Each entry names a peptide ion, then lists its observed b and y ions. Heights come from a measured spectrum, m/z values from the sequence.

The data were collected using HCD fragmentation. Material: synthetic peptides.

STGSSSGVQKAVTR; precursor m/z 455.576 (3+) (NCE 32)
(175.1190 5) y1
(189.0870 18) b2
(276.1666 4) y2
(287.6872 2) y5 2+
(351.7165 2) y6 2+
(375.2350 6) y3
(401.2507 2) y7 2+
(429.7614 8) y8 2+
(446.2722 17) y4
(473.2774 17) y9 2+
(516.7935 24) y10 2+
(560.3094 23) y11 2+
(574.3671 15) y5
(588.8202 100) y12 2+
(639.3441 5) y13 2+
(702.4257 21) y6
(801.4941 4) y7
(858.5156 10) y8
(945.5476 5) y9
(1032.5796 2) y10

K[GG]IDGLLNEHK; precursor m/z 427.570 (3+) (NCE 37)
(142.5895 2) y2 2+
(147.1128 19) y1
(236.1317 3) b3 2+
(264.1323 3) y4 2+
(284.1717 91) y2
(320.6743 10) y5 2+
(356.2292 4) b2
(405.7271 8) y7 2+
(413.2143 23) y3
(463.2405 6) y8 2+
(471.2562 27) b3
(527.2573 100) y4
(640.3413 79) y5
(641.3617 32) b5
(753.4254 6) y6
(754.4457 4) b6
(810.4468 19) y7
(925.4738 24) y8
(1038.5579 4) y9

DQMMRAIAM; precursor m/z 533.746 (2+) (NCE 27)
(150.0583 70) y1
(221.0954 63) y2
(244.0928 60) b2
(331.6411 5) b5 2+
(334.1795 1) y3
(367.1596 18) b6 2+
(375.1333 7) b3
(423.7017 4) b7 2+
(459.2202 4) b8 2+
(561.3177 14) y5
(662.2749 8) b5
(692.3582 39) y6
(733.3120 41) b6
(823.3987 100) y7
(846.3961 82) b7
(917.4332 52) b8

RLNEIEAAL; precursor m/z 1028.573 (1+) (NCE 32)
(270.1924 13) b2
(384.2354 12) b3
(513.2780 55) b4
(626.3621 13) b5
(755.4046 100) b6
(826.4418 19) b7
(897.4789 32) b8